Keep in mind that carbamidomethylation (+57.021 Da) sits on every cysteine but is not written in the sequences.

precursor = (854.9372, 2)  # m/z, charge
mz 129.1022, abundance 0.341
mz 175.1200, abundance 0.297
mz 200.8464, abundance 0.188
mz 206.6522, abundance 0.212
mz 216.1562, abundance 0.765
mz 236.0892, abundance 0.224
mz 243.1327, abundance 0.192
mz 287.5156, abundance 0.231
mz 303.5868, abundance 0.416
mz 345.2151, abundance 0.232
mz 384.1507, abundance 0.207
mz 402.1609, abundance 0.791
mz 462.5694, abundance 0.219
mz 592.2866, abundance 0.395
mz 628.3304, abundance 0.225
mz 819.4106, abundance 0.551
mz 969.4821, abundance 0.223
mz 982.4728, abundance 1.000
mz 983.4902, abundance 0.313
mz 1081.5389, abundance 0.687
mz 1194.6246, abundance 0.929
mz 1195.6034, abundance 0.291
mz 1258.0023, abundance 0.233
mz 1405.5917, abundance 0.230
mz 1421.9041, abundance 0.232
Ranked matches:
1. ATNDILVYNICGSIR 99%
Modified residues: only the fixed ones | Elemental formula: C73H121N21O24S | Matched intensity: 53% | Bond coverage: 7 of 14 | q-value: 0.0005 | Protein: 40S ribosomal protein S21 (H312_01195, A0A059F2W4) | Protein's organism: Anncaliia algerae | Order not fixed by the main ion series: A1-D4, N9-I10, C11-I14
Assignments: 175.1200 y1 | 384.1507 b4-H2O | 402.1609 b4 | 592.2866 y5 | 628.3304 b6 | 819.4106 y7 | 982.4728 y8 | 1081.5389 y9 | 1194.6246 y10

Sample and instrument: Origin (species): Anncaliia algerae. Sample conditions: material: purified polar tubes from germinated spores; extract: sequential extract: 2.5% SDS, then 2.5% SDS with 100 mM DTT. Peptides were generated by digestion with trypsin. Which instrument and fragmentation? Q Exactive HF and HCD.